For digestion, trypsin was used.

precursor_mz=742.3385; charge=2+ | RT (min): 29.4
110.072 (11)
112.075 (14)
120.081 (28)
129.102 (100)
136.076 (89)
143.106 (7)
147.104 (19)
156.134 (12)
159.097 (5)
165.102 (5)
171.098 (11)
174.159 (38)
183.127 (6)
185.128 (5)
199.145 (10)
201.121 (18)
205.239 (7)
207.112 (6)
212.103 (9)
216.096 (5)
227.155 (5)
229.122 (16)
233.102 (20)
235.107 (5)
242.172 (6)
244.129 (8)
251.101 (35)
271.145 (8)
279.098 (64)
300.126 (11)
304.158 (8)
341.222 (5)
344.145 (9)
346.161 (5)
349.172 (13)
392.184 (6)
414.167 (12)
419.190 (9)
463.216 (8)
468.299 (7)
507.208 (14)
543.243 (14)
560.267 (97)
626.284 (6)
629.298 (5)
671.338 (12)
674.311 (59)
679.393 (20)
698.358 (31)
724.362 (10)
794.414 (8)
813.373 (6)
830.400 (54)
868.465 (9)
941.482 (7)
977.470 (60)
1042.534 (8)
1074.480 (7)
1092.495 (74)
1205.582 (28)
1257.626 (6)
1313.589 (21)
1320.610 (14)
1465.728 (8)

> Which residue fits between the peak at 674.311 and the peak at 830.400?
Gap 156.089: lysine (K) with formylation, residue mass 156.090.

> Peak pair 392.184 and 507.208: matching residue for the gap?
Peak-to-peak difference 115.024; matches aspartate (D), residue mass 115.027.

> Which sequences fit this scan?
YDLDFK[+27.9949]NPNSDK
Conf.: high, 90%

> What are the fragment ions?
349.172 y3, 463.216 y4, 560.267 y5, 674.311 y6, 830.400 y7, 977.470 y8, 1092.495 y9, 1205.582 y10, 1320.610 y11, 279.098 b2, 392.184 b3, 507.208 b4, 129.102 y1-H2O, 244.129 y2-H2O, 543.243 y5-NH3, 813.373 y7-NH3, 1074.480 y9-H2O, 251.101 a2, 212.103 internal NP, 344.145 internal DLD, 419.190 internal DFK[+27.9949], 120.081 immonium F, 136.076 immonium Y

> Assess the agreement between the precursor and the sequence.
A theoretical m/z of 742.3386 puts the error at -0.2 ppm.

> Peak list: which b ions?
b2, b3 and b4.

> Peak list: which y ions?
y3, y4, y5, y6, y7, y8, y9, y10 and y11.